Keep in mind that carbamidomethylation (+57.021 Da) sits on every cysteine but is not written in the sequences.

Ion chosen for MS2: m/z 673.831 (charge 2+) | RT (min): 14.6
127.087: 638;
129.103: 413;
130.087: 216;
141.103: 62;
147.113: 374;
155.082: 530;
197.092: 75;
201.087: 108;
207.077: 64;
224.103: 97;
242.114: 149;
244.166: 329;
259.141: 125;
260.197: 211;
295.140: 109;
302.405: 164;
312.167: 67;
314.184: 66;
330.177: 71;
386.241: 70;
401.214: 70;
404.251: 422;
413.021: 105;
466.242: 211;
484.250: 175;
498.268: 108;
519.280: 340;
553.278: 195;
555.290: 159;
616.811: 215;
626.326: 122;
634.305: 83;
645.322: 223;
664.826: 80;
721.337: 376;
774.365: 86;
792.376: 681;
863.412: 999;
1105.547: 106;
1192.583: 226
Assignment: GPSK[GG]AASDDGSLK
Confidence in the match: 99%
Formula: C54H91N17O23
Monoisotopic mass: 1345.6474 Da
Intensity explained: 85%
From protein: Unconventional myosin-XVIIIa (MYO18A, Q92614)
Protein's organism: Homo sapiens
Precursor neutral mass: 1345.647 Da
Order not shown by the fragments: G10-S11
Peak labels: 147.113: y1+; 260.197: y2+; 404.251: y4+; 519.280: y5+; 634.305: y6+; 721.337: y7+; 792.376: y8+; 863.412: y9+; 1105.547: y10+; 553.278: y10++; 1192.583: y11+; 645.322: y12++; 155.082: b2+; 242.114: b3+; 484.250: b4+; 555.290: b5+; 626.326: b6+; 129.103: y1-H2O+; 130.087: y1-NH3+; 386.241: y4-H2O+; 774.365: y8-H2O+; 224.103: b3-H2O+; 466.242: b4-H2O+; 127.087: a2+; 664.826: precursor-H2O++; 312.167: SK[GG]-H2O internal; 314.184: K[GG]A internal; 330.177: SK[GG] internal; 401.214: SK[GG]A internal; 498.268: PSK[GG]A internal

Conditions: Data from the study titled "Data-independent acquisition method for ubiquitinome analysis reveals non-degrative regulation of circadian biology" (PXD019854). The analysed material came from Homo sapiens. Conditions of this sample: strain: U2OS; material: cells; treatment: MG132 (proteasome inhibitor); dose: 10 µM; time: 4 h; medium: DMEM with 10% fetal bovine serum; extract: diGly (K-ε-GG) antibody enrichment; fraction: pool P1. Digested with trypsin. For these measurements the instrument was Q Exactive and fragmentation was done by HCD.